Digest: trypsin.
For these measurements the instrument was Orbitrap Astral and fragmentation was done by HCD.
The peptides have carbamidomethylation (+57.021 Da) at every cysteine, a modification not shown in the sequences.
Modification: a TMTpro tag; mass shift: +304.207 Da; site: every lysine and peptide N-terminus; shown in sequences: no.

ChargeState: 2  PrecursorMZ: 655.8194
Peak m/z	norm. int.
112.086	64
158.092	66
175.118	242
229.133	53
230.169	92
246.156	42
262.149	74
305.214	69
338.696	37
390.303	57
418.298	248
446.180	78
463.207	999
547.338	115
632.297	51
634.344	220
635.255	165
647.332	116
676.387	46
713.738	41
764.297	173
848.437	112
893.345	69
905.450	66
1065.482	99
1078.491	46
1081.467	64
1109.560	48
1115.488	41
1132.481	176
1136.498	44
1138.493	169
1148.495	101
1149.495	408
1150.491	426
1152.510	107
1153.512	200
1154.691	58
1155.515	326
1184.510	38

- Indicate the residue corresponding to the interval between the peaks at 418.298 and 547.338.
  Between the peaks lies a gap of 129.040, matching glutamate (E), for which the residue mass is 129.043.

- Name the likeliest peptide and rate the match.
  LEEGDGCAR
Estimated confidence: confident

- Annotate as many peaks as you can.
  112.086 [imm(R-NH3)] | 158.092 [y1-NH3] | 175.118 [y1] | 246.156 [y2] | 305.214 [cleaved tag] | 390.303 [a1] | 418.298 [b1] | 446.180 [y4-NH3] | 463.207 [y4] | 547.338 [b2] | 635.255 [y6] | 676.387 [b3] | 764.297 [y7] | 848.437 [b5] | 893.345 [y8] | 905.450 [b6] | 1065.482 [b7]

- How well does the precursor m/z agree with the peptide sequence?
  Calculated m/z: 655.8201; error: -1.1 ppm.